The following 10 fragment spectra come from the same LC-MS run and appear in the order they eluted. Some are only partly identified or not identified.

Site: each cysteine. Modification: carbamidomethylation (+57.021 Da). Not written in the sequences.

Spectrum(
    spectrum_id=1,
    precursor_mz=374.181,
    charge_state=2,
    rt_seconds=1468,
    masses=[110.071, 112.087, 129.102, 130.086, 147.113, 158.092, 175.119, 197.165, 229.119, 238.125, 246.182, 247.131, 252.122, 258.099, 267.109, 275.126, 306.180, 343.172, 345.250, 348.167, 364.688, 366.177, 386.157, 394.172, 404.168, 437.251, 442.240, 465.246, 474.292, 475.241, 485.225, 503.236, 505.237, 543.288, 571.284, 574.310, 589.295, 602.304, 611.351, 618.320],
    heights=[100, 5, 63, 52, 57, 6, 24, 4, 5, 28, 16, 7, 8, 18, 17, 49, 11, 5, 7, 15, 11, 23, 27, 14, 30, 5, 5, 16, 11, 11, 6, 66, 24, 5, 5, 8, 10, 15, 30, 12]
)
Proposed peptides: unknown

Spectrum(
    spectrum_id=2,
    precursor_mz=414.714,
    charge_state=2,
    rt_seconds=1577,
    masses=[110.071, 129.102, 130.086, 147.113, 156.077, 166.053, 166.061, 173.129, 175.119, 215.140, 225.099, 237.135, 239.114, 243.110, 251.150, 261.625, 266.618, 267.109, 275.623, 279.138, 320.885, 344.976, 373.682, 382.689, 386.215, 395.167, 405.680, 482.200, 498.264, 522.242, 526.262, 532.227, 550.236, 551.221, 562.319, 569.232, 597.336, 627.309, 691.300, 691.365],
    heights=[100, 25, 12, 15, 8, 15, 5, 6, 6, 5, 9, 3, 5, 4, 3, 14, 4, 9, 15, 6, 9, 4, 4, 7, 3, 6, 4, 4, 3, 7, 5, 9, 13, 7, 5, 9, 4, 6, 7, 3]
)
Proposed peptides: no confident match

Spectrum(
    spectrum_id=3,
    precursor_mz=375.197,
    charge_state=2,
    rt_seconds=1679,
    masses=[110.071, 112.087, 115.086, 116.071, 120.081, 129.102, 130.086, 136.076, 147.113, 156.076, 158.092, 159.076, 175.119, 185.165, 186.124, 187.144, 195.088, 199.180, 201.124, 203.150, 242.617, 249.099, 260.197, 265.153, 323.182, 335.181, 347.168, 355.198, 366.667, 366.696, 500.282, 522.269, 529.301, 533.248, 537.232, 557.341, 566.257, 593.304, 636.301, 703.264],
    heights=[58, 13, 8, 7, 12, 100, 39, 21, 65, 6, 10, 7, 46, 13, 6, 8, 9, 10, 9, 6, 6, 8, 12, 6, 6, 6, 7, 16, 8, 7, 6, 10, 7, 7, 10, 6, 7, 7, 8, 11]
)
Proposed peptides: unassigned

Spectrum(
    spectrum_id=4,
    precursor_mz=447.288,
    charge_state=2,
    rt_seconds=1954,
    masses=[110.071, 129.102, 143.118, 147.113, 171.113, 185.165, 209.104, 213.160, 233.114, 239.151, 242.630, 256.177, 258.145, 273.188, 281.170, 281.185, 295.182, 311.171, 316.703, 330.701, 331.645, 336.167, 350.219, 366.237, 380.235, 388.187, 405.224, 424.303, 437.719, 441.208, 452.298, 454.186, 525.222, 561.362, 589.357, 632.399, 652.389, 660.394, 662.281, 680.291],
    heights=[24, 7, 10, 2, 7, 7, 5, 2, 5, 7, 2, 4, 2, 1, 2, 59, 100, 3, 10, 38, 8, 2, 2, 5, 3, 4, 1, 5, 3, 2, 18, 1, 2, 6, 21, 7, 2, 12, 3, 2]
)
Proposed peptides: unassigned

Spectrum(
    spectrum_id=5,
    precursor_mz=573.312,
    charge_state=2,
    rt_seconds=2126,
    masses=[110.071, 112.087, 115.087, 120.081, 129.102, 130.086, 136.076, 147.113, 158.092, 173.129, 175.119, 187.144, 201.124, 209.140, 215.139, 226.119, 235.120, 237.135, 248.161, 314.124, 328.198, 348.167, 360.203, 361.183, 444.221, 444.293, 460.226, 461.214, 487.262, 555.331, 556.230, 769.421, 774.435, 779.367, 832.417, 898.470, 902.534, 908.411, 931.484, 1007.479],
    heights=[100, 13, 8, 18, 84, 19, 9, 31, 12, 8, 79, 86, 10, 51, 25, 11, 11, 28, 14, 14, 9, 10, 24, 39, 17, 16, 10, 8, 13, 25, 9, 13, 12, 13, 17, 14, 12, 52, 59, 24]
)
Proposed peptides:
- KDKPSDQVTK 0.55
- other 0.45
Fragment matches:
129.102  y1-H2O
147.113  y1
130.086  y1-NH3
248.161  y2
898.470  b8
226.119  b2-H2O

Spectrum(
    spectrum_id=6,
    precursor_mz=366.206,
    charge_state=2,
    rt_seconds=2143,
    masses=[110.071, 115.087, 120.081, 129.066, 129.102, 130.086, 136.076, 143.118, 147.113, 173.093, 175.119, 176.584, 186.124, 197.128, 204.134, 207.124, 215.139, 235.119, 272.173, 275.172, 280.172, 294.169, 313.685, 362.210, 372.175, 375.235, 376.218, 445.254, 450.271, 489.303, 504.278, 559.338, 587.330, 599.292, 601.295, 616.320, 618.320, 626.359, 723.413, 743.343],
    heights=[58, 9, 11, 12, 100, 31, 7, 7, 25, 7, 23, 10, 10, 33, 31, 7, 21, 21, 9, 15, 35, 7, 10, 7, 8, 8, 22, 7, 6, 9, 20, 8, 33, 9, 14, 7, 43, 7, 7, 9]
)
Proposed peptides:
- LGGEVTR 0.80
- other 0.20
Fragment matches:
618.320  y6
175.119  y1
504.278  y4
601.295  y6-NH3
375.235  y3
143.118  a2

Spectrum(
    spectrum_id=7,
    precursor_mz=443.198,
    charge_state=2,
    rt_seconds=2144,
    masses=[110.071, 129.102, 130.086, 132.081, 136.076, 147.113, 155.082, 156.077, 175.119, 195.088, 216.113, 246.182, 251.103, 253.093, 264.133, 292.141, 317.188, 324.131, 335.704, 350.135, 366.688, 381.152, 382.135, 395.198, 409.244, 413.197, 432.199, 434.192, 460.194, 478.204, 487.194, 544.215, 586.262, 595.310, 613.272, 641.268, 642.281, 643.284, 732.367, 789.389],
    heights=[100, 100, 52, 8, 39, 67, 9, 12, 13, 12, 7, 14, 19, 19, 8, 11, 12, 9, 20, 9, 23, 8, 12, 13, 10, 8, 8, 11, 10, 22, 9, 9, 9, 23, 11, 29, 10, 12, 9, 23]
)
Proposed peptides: no reliable match

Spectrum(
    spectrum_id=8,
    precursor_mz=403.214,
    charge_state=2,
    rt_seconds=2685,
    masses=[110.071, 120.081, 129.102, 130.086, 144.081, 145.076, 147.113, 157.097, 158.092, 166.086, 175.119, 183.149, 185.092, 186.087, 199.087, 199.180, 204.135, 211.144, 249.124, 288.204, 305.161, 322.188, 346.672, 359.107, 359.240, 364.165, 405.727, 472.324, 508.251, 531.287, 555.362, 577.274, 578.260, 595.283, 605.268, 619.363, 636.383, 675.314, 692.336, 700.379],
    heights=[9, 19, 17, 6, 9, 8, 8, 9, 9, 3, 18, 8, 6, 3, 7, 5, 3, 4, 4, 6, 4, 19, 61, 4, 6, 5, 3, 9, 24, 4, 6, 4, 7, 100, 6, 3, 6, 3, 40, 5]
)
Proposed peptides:
- LPSGEFR 0.95
Fragment matches:
595.283  y5
346.672  y6^2
692.336  y6
508.251  y4
322.188  y2
120.081  F immonium
175.119  y1
158.092  y1-NH3
157.097  int(PS-CO)
183.149  a2
578.260  y5-NH3
185.092  int(PS)
211.144  b2
577.274  y5-H2O
305.161  y2-NH3
675.314  y6-NH3

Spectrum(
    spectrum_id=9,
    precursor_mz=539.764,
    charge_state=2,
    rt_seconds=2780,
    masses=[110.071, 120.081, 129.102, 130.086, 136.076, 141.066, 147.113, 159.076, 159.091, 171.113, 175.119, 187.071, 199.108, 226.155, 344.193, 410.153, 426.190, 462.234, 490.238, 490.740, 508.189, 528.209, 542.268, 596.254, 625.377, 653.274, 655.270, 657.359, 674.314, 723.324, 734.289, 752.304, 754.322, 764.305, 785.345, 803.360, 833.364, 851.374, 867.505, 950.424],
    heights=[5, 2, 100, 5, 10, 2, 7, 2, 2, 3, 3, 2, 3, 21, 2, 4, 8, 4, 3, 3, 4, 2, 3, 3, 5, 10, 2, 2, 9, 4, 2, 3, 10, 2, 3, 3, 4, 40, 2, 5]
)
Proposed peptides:
- KENM[Oxidation]GVQEK 0.55
- other 0.45
Fragment matches:
129.102  y1-H2O
147.113  y1
130.086  y1-NH3
950.424  y8
803.360  b7
344.193  a3

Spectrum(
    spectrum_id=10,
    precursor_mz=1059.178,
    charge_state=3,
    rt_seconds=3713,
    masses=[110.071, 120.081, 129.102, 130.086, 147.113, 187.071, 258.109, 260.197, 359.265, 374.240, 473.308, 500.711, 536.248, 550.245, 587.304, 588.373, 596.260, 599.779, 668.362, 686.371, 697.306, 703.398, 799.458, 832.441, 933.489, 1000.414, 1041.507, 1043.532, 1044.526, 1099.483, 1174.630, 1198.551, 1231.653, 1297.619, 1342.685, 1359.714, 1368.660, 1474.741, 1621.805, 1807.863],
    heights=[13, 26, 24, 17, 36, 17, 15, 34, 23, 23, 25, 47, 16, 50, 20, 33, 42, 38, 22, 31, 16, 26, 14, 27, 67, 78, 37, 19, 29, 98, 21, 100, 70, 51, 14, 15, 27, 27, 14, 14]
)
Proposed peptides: no confident match

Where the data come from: Protein cleavage by trypsin. Instrument and fragmentation method: Orbitrap Exploris 480, HCD.